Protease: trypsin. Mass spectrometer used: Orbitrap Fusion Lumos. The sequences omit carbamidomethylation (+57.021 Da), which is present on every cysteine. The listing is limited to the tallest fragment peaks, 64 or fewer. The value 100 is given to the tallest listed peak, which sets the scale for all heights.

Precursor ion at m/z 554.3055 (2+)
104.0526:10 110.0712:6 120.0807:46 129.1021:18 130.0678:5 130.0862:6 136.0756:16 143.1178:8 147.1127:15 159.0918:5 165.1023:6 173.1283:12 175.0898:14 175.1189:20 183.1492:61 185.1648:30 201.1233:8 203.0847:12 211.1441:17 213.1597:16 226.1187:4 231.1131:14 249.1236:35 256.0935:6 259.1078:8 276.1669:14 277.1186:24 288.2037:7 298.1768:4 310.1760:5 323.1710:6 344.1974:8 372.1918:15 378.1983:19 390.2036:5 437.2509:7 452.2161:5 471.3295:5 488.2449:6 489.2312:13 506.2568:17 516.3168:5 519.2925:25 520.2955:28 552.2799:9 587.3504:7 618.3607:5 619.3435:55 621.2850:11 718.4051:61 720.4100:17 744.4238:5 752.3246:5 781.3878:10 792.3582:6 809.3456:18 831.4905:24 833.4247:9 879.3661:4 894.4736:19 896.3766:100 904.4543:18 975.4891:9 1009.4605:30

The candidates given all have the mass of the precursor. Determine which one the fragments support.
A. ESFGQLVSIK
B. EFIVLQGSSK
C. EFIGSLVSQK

It's B: EFIVLQGSSK.

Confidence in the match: firm
Marked peaks: 718.4051 y7; 619.3435 y6; 120.0807 immonium F; 249.1236 a2; 831.4905 y8; 277.1186 b2; 378.1983 y4; 129.1021 y1-H2O; 506.2568 y5; 372.1918 b3-H2O; 147.1127 y1; 489.2312 y5-NH3; 259.1078 b2-H2O; 488.2449 y5-H2O; 130.0862 y1-NH3; 310.1760 y6²⁺; 390.2036 b3
Likely co-fragmented peptide: MAADMAVELR [z=2] - 175.1189 y1; 203.0847 b2; 288.2037 y2; 516.3168 y4; 587.3504 y5; 904.4543 y8; 975.4891 y9